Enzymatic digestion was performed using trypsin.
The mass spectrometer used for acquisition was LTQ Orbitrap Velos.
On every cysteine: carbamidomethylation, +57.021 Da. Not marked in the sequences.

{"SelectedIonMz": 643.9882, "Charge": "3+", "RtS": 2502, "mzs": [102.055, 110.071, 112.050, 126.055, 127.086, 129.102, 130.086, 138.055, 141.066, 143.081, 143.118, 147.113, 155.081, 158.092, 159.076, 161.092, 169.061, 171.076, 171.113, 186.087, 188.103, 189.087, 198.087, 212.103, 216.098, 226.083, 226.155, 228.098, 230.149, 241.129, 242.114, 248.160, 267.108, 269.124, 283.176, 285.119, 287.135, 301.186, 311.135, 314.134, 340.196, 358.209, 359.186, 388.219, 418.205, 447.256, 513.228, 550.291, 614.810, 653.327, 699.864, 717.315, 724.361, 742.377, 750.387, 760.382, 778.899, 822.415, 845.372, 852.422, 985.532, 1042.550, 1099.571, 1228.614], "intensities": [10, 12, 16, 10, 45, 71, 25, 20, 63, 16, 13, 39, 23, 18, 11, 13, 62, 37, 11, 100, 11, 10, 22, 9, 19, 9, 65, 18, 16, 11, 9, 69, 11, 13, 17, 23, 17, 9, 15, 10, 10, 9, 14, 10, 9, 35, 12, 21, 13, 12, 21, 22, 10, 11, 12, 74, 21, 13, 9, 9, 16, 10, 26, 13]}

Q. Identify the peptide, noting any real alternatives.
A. ANTSGTGLEGGPKPTDAQTK
Confidence: almost certain, 99%

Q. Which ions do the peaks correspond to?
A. 102.055 [E immonium], 127.086 [GP-28 internal], 129.102 [y1-18], 130.086 [y1-17], 141.066 [GT-18 internal], 143.118 [GL-28 internal], 147.113 [y1], 155.081 [GP internal], 158.092 [a2], 159.076 [GT internal], 161.092 [TS-28 internal], 169.061 [b2-17], 171.076 [TS-18 internal], 171.113 [GL internal], 186.087 [b2], 188.103 [NT-28 internal], 189.087 [TS internal], 198.087 [NT-18 internal], 212.103 [GGP internal], 216.098 [NT internal], 226.155 [PK internal], 230.149 [y2-18], 248.160 [y2], 269.124 [b3-18], 283.176 [GPK internal], 287.135 [b3], 314.134 [PTD internal], 340.196 [GGPK internal], 358.209 [y3-18], 447.256 [y4], 513.228 [PTDAQ internal], 550.291 [y11^2], 614.810 [y12^2], 699.864 [y14^2], 742.377 [y7-18], 750.387 [y15^2], 760.382 [y7], 778.899 [y16^2], 822.415 [y17^2], 985.532 [y9], 1042.550 [y10], 1099.571 [y11], 1228.614 [y12]